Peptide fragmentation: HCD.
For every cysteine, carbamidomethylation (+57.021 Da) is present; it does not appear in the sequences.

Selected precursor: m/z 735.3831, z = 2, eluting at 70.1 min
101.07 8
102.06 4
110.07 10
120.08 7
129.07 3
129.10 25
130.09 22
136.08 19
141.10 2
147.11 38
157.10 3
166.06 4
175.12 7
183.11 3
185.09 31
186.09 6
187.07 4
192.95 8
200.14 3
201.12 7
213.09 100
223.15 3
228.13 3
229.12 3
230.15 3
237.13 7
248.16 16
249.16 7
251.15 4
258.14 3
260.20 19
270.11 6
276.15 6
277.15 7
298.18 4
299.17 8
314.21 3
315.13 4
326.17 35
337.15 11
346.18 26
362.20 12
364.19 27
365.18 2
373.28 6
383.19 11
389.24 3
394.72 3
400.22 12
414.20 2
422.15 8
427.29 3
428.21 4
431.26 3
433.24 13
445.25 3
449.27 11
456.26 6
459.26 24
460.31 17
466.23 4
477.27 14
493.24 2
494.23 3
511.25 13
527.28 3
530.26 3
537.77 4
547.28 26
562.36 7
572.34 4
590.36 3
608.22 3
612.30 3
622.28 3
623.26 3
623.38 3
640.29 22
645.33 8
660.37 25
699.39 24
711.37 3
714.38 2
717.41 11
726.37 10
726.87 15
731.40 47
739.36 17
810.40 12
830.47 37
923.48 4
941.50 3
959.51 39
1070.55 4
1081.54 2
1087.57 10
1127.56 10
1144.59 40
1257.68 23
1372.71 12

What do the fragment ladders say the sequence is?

At charge 2+, a precursor m/z of 735.3831 gives a neutral mass of 1468.752 Da.

Reading from the C-terminal end, the y series starts at water plus a proton (19.018):
y1 147.11: +128.09 = K
y2 248.16: +101.05 = T
y3 362.20: +114.04 = N
y4 433.24: +71.04 = A
y5 547.28: +114.04 = N
y6 660.37: +113.09 = L/I
y7 731.40: +71.03 = A
y8 830.47: +99.07 = V
y9 959.51: +129.04 = E
y10 1087.57: +128.06 = Q
y11 1144.59: +57.02 = G
y12 1257.68: +113.09 = L/I
y13 1372.71: +115.03 = D
Step from the last y ion to MH+: 97.05 = P

b series | from N-terminus | start H+ (1.007):
b2 213.09: +212.08 = a gap consistent with D + P
b3 326.17: +113.08 = L/I
b4 383.19: +57.02 = G
b5 511.25: +128.06 = Q
b6 640.29: +129.04 = E
b7 739.36: +99.07 = V
b8 810.40: +71.04 = A
b9 923.48: +113.08 = L/I

The spectrum matches PDLGQEVALNANTK, whose calculated mass is 1468.752 Da. These steps cannot tell L from I.

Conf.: 99%
Matched peaks: [(101.07, "Q immonium"), (102.06, "E immonium"), (129.10, "y1-H2O"), (130.09, "y1-NH3"), (147.11, "y1"), (185.09, "a2"), (186.09, "int GQ"), (200.14, "int LN-CO"), (201.12, "int DL-CO"), (213.09, "b2"), (228.13, "int LN"), (229.12, "int DL"), (230.15, "y2-H2O"), (248.16, "y2"), (298.18, "a3"), (299.17, "int LGQ"), (315.13, "int GQE"), (326.17, "b3"), (362.20, "y3"), (365.18, "b4-H2O"), (383.19, "b4"), (414.20, "int DLGQ"), (428.21, "int LGQE"), (433.24, "y4"), (493.24, "b5-H2O"), (494.23, "b5-NH3"), (511.25, "b5"), (530.26, "y5-NH3"), (547.28, "y5"), (612.30, "a6"), (622.28, "b6-H2O"), (623.26, "b6-NH3"), (640.29, "b6"), (660.37, "y6"), (711.37, "a7"), (714.38, "y7-NH3"), (726.37, "p-H2O²⁺"), (726.87, "p-NH3²⁺"), (731.40, "y7"), (739.36, "b7"), (810.40, "b8"), (830.47, "y8"), (923.48, "b9"), (941.50, "y9-H2O"), (959.51, "y9"), (1070.55, "y10-NH3"), (1087.57, "y10"), (1127.56, "y11-NH3"), (1144.59, "y11"), (1257.68, "y12"), (1372.71, "y13")]